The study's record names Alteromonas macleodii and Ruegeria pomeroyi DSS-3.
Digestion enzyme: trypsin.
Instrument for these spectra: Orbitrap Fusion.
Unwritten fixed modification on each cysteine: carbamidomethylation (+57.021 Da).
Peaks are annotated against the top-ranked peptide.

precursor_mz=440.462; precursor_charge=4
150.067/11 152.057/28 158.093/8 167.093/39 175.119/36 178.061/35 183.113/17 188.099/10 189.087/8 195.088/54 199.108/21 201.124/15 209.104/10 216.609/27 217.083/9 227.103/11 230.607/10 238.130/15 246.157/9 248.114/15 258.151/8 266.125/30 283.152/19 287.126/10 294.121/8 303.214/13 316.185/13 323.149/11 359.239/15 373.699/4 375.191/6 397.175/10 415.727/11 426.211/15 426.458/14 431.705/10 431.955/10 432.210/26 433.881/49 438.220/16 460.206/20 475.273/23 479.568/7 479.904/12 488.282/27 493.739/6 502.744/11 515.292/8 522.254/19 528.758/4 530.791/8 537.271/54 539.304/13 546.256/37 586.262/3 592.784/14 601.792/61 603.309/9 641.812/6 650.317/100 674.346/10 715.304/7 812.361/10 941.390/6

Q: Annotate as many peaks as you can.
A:
y1 +R 175.119
y2 +A 246.157
y3 +L 359.239
y4 +E 488.282
y5 +D 603.309
y6 +A 674.346
y7²⁺ +R 415.727
y9²⁺ +NE 537.271
y10²⁺ +E 601.792
y11²⁺ +P 650.317
y11³⁺ 433.881
y12³⁺ +H 479.568
y14³⁺ +AG 522.254
y15⁴⁺ +H 426.211
b2 +GH 195.088
b3 +A 266.125
b4 +G 323.149
b5 +H 460.206
b5²⁺ 230.607
y1-NH3 158.093
y9-NH3²⁺ 528.758
y10-H2O²⁺ 592.784
y11-NH3²⁺ 641.812
b3-H2O 248.114
a2 167.093
a3 238.130
a5 432.210
internal PE-CO 199.108
internal HA 209.104
internal PE 227.103
y15⁴⁺ iso1 426.458
y12³⁺ iso1 479.904

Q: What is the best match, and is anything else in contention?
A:
- GHAGHPENERADELAR: 99%